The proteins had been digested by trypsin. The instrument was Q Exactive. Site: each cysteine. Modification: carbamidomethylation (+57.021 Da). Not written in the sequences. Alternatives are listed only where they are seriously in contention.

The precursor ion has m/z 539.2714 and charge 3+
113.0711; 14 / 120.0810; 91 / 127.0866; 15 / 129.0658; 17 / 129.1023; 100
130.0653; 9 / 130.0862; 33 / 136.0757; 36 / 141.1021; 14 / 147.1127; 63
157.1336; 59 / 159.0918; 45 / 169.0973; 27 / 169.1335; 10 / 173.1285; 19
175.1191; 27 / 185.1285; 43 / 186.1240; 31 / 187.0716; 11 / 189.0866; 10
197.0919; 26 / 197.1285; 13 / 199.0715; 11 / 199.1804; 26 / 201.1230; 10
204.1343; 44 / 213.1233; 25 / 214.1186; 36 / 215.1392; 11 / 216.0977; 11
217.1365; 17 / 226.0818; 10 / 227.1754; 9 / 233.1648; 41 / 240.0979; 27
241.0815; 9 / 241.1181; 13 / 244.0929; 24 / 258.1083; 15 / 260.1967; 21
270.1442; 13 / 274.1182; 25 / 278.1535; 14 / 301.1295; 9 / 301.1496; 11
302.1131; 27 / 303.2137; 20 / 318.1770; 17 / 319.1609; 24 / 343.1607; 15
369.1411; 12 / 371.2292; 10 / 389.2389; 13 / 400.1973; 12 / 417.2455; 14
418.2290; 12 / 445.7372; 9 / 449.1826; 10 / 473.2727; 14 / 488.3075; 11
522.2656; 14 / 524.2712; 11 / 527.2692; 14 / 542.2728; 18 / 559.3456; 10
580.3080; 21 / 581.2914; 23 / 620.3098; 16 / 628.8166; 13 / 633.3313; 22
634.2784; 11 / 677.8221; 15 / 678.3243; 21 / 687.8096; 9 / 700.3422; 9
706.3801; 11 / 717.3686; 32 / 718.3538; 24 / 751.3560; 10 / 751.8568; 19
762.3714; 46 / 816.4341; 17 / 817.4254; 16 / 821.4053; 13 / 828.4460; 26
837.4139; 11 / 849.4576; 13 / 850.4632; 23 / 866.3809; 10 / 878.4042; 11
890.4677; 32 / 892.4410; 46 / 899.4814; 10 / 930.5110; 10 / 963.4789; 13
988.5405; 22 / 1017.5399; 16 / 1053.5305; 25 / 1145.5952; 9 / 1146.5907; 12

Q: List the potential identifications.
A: VNEQESLVHYVNGK
Confidence in the match: 90%

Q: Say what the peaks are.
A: y1-H2O (129.1023), y1-NH3 (130.0862), Imm-Y (136.0757), y1 (147.1127), a2 (186.1240), b2-NH3 (197.0919), y2 (204.1343), b2 (214.1186), y3-NH3 (301.1496), y3 (318.1770), b3 (343.1607), internal VHY (400.1973), y4 (417.2455), y5 (580.3080), y11-NH3++ (628.8166), y6-NH3 (700.3422), y6 (717.3686), y7 (816.4341), y10 (1145.5952), y10 M+1 (1146.5907)

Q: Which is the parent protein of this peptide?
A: Amine oxidase (mao, A0A8C4HZF0), residues 93 to 106.

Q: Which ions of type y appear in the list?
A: y1, y2, y3, y4, y5, y6, y7 and y10.

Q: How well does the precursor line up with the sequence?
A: Taking 539.2740 as the calculated m/z, the error equals -4.8 ppm.

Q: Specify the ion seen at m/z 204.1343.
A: The ion at m/z 204.1343 is y2, corresponding to the last 2 residues (GK), charge 1+.